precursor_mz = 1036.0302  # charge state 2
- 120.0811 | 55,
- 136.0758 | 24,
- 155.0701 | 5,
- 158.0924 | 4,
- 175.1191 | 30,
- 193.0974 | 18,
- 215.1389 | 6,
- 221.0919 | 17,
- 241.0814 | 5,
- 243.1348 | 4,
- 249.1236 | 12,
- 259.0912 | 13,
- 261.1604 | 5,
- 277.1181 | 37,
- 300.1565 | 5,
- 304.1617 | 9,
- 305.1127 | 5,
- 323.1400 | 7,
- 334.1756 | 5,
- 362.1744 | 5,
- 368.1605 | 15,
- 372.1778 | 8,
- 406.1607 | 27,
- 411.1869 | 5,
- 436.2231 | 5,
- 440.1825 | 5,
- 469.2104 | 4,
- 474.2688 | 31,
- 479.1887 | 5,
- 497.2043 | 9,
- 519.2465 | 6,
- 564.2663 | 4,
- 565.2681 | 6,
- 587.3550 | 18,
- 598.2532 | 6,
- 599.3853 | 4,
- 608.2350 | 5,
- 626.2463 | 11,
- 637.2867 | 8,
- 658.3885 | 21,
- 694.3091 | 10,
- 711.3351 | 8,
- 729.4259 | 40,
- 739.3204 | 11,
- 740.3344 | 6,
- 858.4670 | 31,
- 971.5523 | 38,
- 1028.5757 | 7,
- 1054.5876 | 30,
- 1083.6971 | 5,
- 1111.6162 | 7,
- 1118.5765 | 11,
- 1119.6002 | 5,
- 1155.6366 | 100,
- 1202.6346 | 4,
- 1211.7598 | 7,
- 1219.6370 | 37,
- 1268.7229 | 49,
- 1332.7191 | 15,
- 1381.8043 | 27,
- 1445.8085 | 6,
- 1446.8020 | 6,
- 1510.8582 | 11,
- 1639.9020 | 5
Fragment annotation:
175.12: y1 +R
304.16: y2 +E
474.27: y4 +GL
587.36: y5 +L
658.39: y6 +A
729.43: y7 +A
858.47: y8 +E
971.55: y9 +L
1219.64: y11 +TM(+15.99)
1332.72: y12 +I
1445.81: y13 +L
221.09: b2 +GY
368.16: b3 +F
497.20: b4 +E
626.25: b5 +E
158.09: y1-NH3
1054.59: y10-CH4SO
1155.64: y11-CH4SO
1268.72: y12-CH4SO
1381.80: y13-CH4SO
1510.86: y14-CH4SO
479.19: b4-H2O
608.24: b5-H2O
193.10: a2
469.21: a4
598.25: a5
215.14: IT internal
241.08: EE-H2O internal
243.13: EL internal
249.12: FE-CO internal
259.09: EE internal
277.12: FE internal
300.16: GLE internal
362.17: ITM(+15.99) internal
372.18: EEL internal
406.16: FEE internal
440.18: YFE internal
519.25: FEEL internal
120.08: F immonium
136.08: Y immonium
1446.80: y13 13C
Interpretation: GYFEELITM(+15.99)LEAALGLER
Match confidence: 99%
PTMs: oxidation on M9 | Molecular formula: C93H147N21O30S | Calculated monoisotopic mass: 2070.0343 Da | Share of listed intensity explained: 85% | Protein: Clathrin heavy chain 1 (CLTC, Q00610) | Stretches of unproven order: G1-Y2, T8-M9, G15-L16

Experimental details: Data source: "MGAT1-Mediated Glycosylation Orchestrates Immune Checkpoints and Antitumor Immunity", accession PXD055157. The sample is from Homo sapiens. Sample details: strain: MDA-MB-468; material: cell lysate; extract: anti-Flag immunopurification, on-bead digest. The sample was digested using trypsin. The spectra come from Q Exactive Plus, and fragmentation was by HCD.